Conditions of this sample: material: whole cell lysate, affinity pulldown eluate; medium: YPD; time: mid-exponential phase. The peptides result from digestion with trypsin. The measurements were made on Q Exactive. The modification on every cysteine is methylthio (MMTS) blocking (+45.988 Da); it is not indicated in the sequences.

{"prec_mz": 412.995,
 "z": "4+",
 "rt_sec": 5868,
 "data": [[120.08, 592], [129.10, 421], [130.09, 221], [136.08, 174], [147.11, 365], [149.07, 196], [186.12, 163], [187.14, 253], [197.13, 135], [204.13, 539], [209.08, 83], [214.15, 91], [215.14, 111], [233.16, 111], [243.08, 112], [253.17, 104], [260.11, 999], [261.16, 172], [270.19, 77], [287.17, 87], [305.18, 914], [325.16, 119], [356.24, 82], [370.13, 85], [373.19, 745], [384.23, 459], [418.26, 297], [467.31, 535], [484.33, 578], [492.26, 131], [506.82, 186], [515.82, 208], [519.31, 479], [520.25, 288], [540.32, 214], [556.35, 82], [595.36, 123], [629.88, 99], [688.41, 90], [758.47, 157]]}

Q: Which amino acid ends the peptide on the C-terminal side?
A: Lysine [K].

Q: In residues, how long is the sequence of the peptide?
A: It contains 15 residues.

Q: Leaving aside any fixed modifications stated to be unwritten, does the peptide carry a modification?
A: No reportable modification.

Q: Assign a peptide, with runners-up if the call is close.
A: LRGGMQIFVKTLTGK, 99%

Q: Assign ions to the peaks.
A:
F immonium	120.08
y1-18	129.10
y1-17	130.09
y1	147.11
y2-18	186.12
y2	204.13
b2-17	253.17
b2	270.19
y3-18	287.17
y3	305.18
a4	356.24
int MQI	373.19
b4	384.23
y4	418.26
y5	519.31
int MQIF	520.25

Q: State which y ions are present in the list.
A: y1, y2, y3, y4 and y5.